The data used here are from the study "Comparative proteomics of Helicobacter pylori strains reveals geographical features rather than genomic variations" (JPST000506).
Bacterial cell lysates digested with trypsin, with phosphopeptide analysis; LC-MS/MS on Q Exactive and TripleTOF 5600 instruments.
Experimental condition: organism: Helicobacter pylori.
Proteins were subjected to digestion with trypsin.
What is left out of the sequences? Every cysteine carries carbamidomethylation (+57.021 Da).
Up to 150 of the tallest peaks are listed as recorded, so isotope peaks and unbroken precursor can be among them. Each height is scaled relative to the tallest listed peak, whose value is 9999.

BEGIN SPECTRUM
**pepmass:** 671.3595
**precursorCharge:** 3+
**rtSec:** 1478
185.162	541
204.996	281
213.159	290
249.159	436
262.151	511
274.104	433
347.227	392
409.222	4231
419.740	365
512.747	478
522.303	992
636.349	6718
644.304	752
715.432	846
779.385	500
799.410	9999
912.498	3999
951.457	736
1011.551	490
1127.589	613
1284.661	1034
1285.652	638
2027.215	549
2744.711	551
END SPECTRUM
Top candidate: LVM[Oxidation]QKLENEFKNLSFR
Confidence in the match: 90%
Alternatives: -
Formula: C90H146N24O26S | Precursor error: +0.3 ppm | Intensity explained: 35% | Stretches of unproven order: L1-V2, M3-K11, S14-R16
Explained peaks: 409.22 y3 +SFR, 522.30 y4 +L, 636.35 y5 +N, 213.16 b2 +LV, 185.16 a2
Further peaks fit a co-eluting peptide: STQNNVGLYTYGVGTDVLYNIFSR [z=4] - 262.15 y2, 644.30 b6, 799.41 y6, 912.50 y7, 1284.66 y11